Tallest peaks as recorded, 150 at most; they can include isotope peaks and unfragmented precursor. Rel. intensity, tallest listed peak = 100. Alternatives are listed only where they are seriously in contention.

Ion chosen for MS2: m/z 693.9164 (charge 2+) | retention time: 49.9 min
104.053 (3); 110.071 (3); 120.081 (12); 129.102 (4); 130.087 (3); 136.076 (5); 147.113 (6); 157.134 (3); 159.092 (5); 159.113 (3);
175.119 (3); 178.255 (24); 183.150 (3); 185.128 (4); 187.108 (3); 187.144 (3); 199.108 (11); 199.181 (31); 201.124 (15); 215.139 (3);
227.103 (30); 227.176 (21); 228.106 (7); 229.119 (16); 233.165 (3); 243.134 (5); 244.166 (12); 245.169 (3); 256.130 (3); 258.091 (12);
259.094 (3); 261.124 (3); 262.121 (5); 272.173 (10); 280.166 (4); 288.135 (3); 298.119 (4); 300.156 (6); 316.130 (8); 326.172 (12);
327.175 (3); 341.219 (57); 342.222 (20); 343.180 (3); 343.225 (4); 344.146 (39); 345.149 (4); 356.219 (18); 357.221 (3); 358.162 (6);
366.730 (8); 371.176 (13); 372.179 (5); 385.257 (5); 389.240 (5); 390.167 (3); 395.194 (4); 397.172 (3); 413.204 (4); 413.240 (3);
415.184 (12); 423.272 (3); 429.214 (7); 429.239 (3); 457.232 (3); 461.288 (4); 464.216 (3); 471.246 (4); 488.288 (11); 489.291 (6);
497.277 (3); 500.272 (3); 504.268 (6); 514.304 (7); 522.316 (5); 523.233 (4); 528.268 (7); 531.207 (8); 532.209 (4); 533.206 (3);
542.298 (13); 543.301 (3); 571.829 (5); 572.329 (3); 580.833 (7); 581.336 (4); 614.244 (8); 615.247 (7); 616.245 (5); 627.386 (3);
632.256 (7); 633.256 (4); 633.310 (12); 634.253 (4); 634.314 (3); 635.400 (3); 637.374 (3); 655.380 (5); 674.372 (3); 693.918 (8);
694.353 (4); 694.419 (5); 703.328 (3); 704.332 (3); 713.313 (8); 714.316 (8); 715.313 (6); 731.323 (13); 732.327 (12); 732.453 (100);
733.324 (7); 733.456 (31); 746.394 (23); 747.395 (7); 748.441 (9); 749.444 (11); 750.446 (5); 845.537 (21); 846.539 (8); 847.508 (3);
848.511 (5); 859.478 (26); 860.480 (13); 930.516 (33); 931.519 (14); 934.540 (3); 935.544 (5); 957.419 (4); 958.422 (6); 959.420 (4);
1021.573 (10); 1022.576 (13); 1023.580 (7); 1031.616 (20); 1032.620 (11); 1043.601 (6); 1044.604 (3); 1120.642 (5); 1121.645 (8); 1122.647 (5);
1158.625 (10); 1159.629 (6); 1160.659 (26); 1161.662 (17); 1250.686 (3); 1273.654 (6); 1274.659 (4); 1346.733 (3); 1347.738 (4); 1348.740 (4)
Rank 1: LIEWLPLHLPR 0.99
Modifications: none
Molecular formula: C68H107N17O14
Monoisotopic mass: 1385.8183 Da
Intensity explained: 33%
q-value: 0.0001
Measured neutral mass: 1385.818 Da
Stretches of unproven order: none
Peak assignments: 110.071 -> H immonium | 159.092 -> W immonium | 175.119 -> y1 | 199.181 -> a2 | 227.176 -> b2 | 272.173 -> y2 | 356.219 -> b3 | 357.221 -> b3 isotope | 366.730 -> y6^2+ | 385.257 -> y3 | 423.272 -> y7^2+ | 429.214 -> internal IEW | 461.288 -> internal LPLH | 514.304 -> a4 | 522.316 -> y4 | 542.298 -> b4 | 543.301 -> b4 isotope | 571.829 -> y9-H2O^2+ | 572.329 -> y9-H2O^2+ isotope | 580.833 -> y9^2+ | 581.336 -> y9^2+ isotope | 627.386 -> a5 | 635.400 -> y5 | 637.374 -> y10^2+ | 655.380 -> b5 | 693.918 -> p^2+ | 694.419 -> p^2+ isotope | 732.453 -> y6 | 733.456 -> y6 isotope | 845.537 -> y7 | 846.539 -> y7 isotope | 847.508 -> b7-H2O | 1031.616 -> y8 | 1032.620 -> y8 isotope | 1160.659 -> y9 | 1161.662 -> y9 isotope

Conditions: Sample species: Homo sapiens. Recorded for this sample: material: cell lysate affinity pull-down; extract: anti-HA pull-down. Peptides were produced with trypsin as the protease. Instrument and fragmentation method: Orbitrap Fusion Lumos, HCD.